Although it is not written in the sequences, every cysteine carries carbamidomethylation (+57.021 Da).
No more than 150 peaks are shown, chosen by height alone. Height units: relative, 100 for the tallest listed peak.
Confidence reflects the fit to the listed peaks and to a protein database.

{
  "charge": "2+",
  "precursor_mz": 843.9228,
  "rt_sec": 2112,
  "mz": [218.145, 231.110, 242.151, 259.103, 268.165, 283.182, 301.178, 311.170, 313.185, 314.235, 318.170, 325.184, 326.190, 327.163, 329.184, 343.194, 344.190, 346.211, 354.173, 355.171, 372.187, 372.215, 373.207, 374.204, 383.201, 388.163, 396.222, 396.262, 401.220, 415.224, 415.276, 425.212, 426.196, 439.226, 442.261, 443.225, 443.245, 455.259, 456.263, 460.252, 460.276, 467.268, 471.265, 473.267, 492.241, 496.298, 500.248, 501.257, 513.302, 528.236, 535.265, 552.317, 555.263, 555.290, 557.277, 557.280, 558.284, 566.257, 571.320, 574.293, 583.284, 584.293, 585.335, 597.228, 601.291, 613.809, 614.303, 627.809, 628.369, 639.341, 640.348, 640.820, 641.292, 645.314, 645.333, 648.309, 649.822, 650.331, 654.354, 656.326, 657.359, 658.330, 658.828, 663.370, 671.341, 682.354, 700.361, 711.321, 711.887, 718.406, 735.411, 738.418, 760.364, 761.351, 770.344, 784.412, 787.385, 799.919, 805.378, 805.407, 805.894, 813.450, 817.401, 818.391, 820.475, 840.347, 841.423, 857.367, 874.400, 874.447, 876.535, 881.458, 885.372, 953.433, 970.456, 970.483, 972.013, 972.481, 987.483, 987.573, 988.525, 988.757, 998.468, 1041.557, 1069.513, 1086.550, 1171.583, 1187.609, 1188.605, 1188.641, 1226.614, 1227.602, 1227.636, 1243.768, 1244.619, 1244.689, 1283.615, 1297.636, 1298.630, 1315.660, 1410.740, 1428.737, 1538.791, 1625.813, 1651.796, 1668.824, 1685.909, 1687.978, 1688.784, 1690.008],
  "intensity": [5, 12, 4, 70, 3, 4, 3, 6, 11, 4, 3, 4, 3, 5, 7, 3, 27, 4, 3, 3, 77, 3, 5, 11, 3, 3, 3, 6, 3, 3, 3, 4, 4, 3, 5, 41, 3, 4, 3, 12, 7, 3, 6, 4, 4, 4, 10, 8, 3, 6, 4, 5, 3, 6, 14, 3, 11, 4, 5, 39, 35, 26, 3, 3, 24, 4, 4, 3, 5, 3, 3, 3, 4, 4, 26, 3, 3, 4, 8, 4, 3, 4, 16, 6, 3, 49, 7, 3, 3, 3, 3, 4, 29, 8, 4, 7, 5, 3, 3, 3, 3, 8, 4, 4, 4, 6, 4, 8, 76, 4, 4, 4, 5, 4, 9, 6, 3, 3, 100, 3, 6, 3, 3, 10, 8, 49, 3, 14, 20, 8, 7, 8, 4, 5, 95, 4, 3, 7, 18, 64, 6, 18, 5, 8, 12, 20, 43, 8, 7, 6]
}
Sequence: (+43.01)-SGALAGTVLNDANNQAK
Probability correct: 0.85
Could also be: something unlisted (0.15)
PTMs: carbamylation on the N-terminus | Chemical formula: C68H115N23O27 | Theoretical neutral mass: 1685.8333 Da | Precursor error: -1.3 ppm | Backbone bonds with an ion: 12 of 16 | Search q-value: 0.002 | Protein match: D-galactose/methyl-galactoside binding periplasmic protein MglB (mglB, P0AEE5) | Protein's organism: Escherichia coli
Identified fragments: 231.110 [a(3)] | 242.151 [int GAL] | 259.103 [b(3)] | 313.185 [int GALA] | 329.184 [y(3)-NH3] | 343.194 [int LAGT] | 344.190 [a(4)] | 346.211 [y(3)] | 354.173 [b(4)-H2O] | 372.187 [b(4)] | 425.212 [b(5)-H2O] | 443.225 [b(5)] | 460.252 [y(4)] | 500.248 [b(6)] | 535.265 [y(10)-NH3++] | 557.277 [y(5)-NH3] | 558.284 [y(5)-NH3 13C] | 574.293 [y(5)] | 583.284 [b(7)-H2O] | 584.293 [b(7)-H2O 13C] | 601.291 [b(7)] | 613.809 [y(12)-H2O++] | 645.333 [y(6)] | 649.822 [y(13)-NH3++] | 658.330 [y(13)++] | 682.354 [b(8)-H2O] | 700.361 [b(8)] | 760.364 [y(7)] | 813.450 [b(9)] | 857.367 [y(8)-NH3] | 874.400 [y(8)] | 970.456 [y(9)-NH3] | 987.483 [y(9)] | 1069.513 [y(10)-NH3] | 1086.550 [y(10)] | 1187.609 [y(11)] | 1188.605 [y(11) 13C] | 1226.614 [y(12)-H2O] | 1227.602 [b(13)] | 1244.619 [y(12)] | 1297.636 [y(13)-H2O] | 1298.630 [y(13)-NH3] | 1315.660 [y(13)] | 1410.740 [y(14)-H2O] | 1428.737 [y(14)] | 1538.791 [y(16)-H2O]

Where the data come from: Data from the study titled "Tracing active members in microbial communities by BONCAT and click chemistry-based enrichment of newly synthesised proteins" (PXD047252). Organisms in this study: Saccharomyces cerevisiae and Escherichia coli str. K-12 substr. W3110. Experimental condition: extract: newly synthesised protein eluate (amino acid-blocked streptavidin beads). The enzyme used for digestion was trypsin. The mass spectrometer was Bruker Daltonics timsTOF series.